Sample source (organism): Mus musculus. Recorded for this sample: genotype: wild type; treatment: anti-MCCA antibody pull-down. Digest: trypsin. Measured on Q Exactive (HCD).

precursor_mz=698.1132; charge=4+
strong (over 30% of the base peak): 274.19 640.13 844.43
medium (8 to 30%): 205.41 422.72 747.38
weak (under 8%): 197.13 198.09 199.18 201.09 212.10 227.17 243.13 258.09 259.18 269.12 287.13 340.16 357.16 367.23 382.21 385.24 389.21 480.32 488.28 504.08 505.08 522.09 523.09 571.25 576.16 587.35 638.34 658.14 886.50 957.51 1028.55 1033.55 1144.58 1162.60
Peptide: LLGTIYTAAEEIEAAGGTALPC[Carbamidomethyl]VVDVR
Reliability: good
Chemical formula: C122H201N31O41S
Error: -2.9 ppm
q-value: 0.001
Measured neutral mass: 2788.424 Da
Interpreted peaks: y2 at 274.19 | y3 at 389.21 | y4 at 488.28 | y5 at 587.35 | y6 at 747.38 | y7 at 844.43 | y7²⁺ at 422.72 | y8 at 957.51 | y9 at 1028.55 | b2 at 227.17 | b4 at 385.24 | b10 at 1033.55 | b11 at 1162.60 | b4-H2O at 367.23 | b5-H2O at 480.32 | b9-H2O at 886.50 | b11-H2O at 1144.58 | a2 at 199.18 | int. AE at 201.09 | int. EI at 243.13 | int. PC[Carbamidomethyl] at 258.09 | int. AGGT at 287.13 | int. PC[Carbamidomethyl]V at 357.16 | int. PC[Carbamidomethyl]VVD at 571.25